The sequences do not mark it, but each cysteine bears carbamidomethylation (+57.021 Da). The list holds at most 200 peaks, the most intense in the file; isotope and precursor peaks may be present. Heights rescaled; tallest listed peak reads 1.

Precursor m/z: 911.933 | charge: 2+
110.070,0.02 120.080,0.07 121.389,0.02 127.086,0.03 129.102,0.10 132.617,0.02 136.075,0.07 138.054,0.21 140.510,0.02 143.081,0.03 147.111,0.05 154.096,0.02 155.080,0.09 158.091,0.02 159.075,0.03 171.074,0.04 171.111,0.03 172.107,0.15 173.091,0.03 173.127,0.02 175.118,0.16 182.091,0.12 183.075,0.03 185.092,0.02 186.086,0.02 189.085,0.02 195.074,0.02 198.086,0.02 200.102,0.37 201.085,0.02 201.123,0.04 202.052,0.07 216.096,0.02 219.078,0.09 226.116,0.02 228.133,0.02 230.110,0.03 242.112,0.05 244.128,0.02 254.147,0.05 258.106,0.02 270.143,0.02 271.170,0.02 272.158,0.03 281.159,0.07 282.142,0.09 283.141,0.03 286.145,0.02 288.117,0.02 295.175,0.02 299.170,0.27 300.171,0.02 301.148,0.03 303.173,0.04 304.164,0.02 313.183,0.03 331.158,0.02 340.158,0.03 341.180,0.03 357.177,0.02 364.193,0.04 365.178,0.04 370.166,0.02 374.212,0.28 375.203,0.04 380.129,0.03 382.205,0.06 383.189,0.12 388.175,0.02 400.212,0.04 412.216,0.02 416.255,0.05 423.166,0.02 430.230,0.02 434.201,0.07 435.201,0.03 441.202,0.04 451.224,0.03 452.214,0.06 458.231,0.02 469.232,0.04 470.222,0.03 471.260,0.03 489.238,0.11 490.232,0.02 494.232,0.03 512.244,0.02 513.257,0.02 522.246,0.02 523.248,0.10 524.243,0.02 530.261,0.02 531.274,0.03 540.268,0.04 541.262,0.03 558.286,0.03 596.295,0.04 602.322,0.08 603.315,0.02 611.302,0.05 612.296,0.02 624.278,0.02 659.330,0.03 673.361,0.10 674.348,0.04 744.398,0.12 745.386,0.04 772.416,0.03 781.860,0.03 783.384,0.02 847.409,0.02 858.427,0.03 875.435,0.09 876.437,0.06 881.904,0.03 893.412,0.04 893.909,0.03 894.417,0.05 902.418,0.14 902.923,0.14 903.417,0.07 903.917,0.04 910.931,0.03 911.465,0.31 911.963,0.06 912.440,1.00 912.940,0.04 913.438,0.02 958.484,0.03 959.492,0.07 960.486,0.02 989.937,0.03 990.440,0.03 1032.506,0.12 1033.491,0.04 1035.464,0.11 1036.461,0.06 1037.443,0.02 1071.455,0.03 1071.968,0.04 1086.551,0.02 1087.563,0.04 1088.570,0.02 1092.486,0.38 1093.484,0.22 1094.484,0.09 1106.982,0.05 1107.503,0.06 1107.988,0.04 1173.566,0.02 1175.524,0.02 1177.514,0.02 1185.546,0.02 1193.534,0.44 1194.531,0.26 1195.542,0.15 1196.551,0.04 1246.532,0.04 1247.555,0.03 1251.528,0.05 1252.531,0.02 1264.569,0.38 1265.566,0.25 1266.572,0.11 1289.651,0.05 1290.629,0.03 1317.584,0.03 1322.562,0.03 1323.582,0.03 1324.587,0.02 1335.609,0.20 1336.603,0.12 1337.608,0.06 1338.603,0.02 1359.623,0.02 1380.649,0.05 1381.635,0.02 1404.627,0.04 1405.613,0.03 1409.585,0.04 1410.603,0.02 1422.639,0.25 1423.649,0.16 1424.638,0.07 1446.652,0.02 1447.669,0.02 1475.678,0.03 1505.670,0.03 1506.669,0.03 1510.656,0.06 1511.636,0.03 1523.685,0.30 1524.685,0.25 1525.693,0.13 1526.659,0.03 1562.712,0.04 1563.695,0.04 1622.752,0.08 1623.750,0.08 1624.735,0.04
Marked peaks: 175.118 -> y1 +R, 303.173 -> y2 +Q, 374.212 -> y3 +A, 489.238 -> y4 +D, 602.322 -> y5 +L, 673.361 -> y6 +A, 744.398 -> y7 +A, 875.435 -> y8 +M, 1035.464 -> y9 +C, 1092.486 -> y10 +G, 1193.534 -> y11 +T, 1622.752 -> y16, 200.102 -> b2 +QA, 313.183 -> b3 +I, 158.091 -> y1-17, 1175.524 -> y11-18, 182.091 -> b2-18, 183.075 -> b2-17, 295.175 -> b3-18, 612.296 -> b7-17, 172.107 -> a2, 902.418 -> prec-18^2, 198.086 -> int. SAG-18, 216.096 -> int. SAG, 230.110 -> int. AGT, 876.437 -> y8 13C, 902.923 -> prec-18^2 13C, 903.417 -> prec-18^2 13C2, 903.917 -> prec-18^2 13C3, 1036.461 -> y9 13C, 1093.484 -> y10 13C, 1094.484 -> y10 13C2, 1194.531 -> y11 13C, 1195.542 -> y11 13C2, 1196.551 -> y11 13C3, 1623.750 -> y16 13C
Proposed peptides:
* QAITSAGTGCMAALDAQR at M+1	90%
Chemical formula: C72H124N24O27S2 | Calculated monoisotopic mass: 1820.8509 Da | Neutral mass: 1821.851 Da (M+1 peak)

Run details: The study tests how 312 therapeutic compounds affect the metaproteomes of six ex vivo cultured human gut microbiota, looking at functional redundancy and antimicrobial resistance proteins. This deposit holds two label-free runs from the drug-screen plates. Sample conditions: organism: human gut metagenome; material: feces (ex vivo cultured gut microbiota). The protein sample was treated with trypsin for digestion. These are HCD spectra acquired on Orbitrap Exploris 480.